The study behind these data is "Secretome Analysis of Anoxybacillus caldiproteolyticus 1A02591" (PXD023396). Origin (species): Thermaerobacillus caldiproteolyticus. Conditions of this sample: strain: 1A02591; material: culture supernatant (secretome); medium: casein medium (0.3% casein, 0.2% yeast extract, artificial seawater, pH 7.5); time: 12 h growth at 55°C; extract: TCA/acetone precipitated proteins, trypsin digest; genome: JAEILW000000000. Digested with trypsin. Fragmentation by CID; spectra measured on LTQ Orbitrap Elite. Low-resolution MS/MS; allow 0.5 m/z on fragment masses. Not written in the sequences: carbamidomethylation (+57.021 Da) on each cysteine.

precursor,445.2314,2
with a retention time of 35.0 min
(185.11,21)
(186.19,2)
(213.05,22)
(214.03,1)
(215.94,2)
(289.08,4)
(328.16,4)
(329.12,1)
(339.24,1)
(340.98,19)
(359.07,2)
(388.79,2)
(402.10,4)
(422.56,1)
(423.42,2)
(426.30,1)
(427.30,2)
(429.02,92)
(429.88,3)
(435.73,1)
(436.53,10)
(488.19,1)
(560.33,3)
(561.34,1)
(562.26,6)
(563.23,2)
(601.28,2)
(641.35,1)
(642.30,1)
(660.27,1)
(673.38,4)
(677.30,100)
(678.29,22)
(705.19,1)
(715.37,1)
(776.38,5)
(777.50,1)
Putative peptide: IVDCLNR
Probability correct: 0.99
Calculated mass: 888.4487 Da
Share of listed intensity explained: 58%
Cleavages seen: 5 of 6
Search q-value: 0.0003
Species: Thermaerobacillus caldiproteolyticus
Observed mass: 888.448 Da
Ion assignments: 289.08: y2; 402.10: y3; 562.26: y4; 677.30: y5; 776.38: y6; 388.79: y6²⁺; 213.05: b2; 328.16: b3; 601.28: b5; 185.11: a2; 436.53: parent-H2O²⁺; 563.23: y4 13C; 678.29: y5 13C; 777.50: y6 13C